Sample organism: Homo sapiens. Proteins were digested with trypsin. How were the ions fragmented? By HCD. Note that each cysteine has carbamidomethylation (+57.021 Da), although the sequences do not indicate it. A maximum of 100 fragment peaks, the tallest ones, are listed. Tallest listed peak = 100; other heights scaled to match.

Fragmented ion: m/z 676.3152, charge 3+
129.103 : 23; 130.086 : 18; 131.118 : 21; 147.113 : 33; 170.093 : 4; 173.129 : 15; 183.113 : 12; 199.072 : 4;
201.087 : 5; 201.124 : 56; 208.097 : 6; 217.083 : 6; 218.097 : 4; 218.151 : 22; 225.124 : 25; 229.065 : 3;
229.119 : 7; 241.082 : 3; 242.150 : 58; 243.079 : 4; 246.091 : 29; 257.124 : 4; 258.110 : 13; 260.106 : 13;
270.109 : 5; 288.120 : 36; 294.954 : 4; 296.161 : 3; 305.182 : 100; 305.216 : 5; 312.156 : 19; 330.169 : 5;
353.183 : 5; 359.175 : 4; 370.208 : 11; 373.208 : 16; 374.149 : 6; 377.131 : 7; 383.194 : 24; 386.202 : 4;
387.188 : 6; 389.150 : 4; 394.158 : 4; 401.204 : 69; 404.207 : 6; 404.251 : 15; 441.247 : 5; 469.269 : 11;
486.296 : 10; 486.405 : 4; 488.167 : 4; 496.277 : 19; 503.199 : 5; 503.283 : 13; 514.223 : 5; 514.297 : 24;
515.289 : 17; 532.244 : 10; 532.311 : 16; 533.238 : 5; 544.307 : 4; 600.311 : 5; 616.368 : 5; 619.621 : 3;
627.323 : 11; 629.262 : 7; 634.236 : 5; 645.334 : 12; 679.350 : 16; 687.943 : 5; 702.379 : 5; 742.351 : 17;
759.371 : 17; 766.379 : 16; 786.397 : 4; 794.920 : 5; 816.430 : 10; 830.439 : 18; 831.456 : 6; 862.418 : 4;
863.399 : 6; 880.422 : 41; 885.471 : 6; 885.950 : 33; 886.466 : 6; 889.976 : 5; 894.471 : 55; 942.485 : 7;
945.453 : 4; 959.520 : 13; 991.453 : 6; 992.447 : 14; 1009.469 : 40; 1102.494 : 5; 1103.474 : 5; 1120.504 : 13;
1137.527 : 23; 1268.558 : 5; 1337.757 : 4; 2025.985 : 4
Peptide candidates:
#1 ISEAIMNMQENSM[Oxidation]QVSAK, probability 0.99
Mods: oxidation on M13
Formula: C81H139N23O31S3
Calculated mass: 2025.9169 Da
Mass error: +3.4 ppm
Share of listed intensity explained: 66%
Bonds covered: 16 of 17
Protein: Glypican-6 (GPC6, Q9Y625)
Precursor neutral mass: 2025.924 Da
Stretches of unproven order: I1-S2
What each peak is: y1 147.113; y2 218.151; y3 305.182; y4 404.251; y5 532.311; y6 679.350; y7 766.379; y8 880.422; y9 1009.469; y10 1137.527; y11 1268.558; b2 201.124; b3 330.169; b4 401.204; b5 514.297; b6 645.334; b7 759.371; y1-H2O 129.103; y1-NH3 130.086; y5-NH3 515.289; y7-CH4SO 702.379; y8-H2O 862.418; y8-NH3 863.399; y9-H2O 991.453; y9-NH3 992.447; y10-NH3 1120.504; b2-H2O 183.113; b3-H2O 312.156; b4-H2O 383.194; b5-H2O 496.277; b6-H2O 627.323; b7-NH3 742.351; a2 173.129; a4 373.208; a5 486.296; int SE-H2O 199.072; int EA 201.087; int SE 217.083; int MN-CO 218.097; int MN 246.091; int QE 258.110; int MQ 260.106; int SEA-H2O 270.109; int SEA 288.120; int IMN 359.175; int NMQ 374.149; int MNM 377.131; int QVSA 386.202; int MQE 389.150